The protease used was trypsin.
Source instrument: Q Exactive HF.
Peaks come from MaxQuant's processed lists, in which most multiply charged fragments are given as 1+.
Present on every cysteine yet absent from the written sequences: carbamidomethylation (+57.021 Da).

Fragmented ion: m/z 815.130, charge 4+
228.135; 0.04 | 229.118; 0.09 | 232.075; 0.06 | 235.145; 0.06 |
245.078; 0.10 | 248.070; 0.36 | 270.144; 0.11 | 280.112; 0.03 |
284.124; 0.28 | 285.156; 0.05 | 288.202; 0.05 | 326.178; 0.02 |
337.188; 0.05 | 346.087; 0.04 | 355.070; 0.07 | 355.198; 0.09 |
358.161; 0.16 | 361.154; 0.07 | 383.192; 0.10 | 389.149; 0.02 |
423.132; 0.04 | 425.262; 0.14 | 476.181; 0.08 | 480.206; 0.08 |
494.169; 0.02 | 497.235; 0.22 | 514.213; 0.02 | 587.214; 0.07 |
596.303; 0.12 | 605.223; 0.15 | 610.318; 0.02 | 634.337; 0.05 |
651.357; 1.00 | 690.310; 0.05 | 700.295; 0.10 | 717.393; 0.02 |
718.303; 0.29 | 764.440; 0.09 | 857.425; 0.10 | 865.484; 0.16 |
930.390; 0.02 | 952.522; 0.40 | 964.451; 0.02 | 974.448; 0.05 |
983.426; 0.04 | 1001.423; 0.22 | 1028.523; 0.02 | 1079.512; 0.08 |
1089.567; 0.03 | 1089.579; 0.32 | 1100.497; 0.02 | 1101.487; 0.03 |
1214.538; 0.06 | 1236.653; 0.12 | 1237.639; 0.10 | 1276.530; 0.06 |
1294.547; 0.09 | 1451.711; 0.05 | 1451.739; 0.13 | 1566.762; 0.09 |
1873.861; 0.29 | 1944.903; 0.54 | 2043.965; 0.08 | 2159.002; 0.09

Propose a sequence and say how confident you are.
SCIDELPDAVNVACFDSQFHSTIPEHIR (prob. 99%)

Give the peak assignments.
int. ID	229.118
int. AC	232.075
int. DE	245.078
b2	248.070
int. PDA	284.124
int. AVN	285.156
y2	288.202
int. IDE	358.161
b3	361.154
int. PDAV	383.192
int. CID	389.149
int. CFD	423.132
y3	425.262
b4	476.181
int. ACFD	494.169
int. PDAVN	497.235
b5-H2O	587.214
int. PDAVNV	596.303
b5	605.223
y10-NH3^2	610.318
y5-NH3	634.337
y5	651.357
a6	690.310
b6-H2O	700.295
b6	718.303
y6	764.440
y14^2	857.425
y7	865.484
b8	930.390
y8	952.522
y16-NH3^2	964.451
b9	1001.423
y18^2	1079.512
y9	1089.579
b10	1100.497
b11	1214.538
y10	1236.653
y12	1451.739
y13	1566.762
y15	1873.861
y16	1944.903
y17	2043.965